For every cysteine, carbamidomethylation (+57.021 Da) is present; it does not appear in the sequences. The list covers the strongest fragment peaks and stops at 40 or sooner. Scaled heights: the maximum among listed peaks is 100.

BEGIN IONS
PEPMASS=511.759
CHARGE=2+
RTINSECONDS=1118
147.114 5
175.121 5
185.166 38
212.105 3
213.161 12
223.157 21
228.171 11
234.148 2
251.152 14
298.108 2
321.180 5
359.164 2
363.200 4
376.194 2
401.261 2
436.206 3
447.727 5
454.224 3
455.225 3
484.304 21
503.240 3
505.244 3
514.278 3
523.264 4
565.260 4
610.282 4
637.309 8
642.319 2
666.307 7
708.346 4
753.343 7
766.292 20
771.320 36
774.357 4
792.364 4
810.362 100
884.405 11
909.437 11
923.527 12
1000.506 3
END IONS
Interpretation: LVGSTSDTSR (prob. 99%)
Molecular formula: C40H71N13O18 | Theoretical neutral mass: 1021.5040 Da | Intensity explained: 48% | Cleavages seen: 7 of 9 | From protein: Angiopoietin-related protein 6 (ANGPTL6, Q8NI99) | Organism: Homo sapiens | Order not shown by the fragments: S6-D7, T8-S9
Annotated peaks: 175.121 y1 | 185.166 a2 | 213.161 b2 | 363.200 y3 | 455.225 y9^2+ | 503.240 prec-NH3^2+ | 565.260 y5 | 642.319 b7-H2O | 666.307 y6 | 753.343 y7 | 792.364 y8-H2O | 810.362 y8 | 909.437 y9

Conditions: Sample species: Homo sapiens. Experimental condition: material: laser-microdissected glomeruli (FFPE kidney biopsy); clinical group: C3 glomerulonephritis. The proteins were cleaved with trypsin.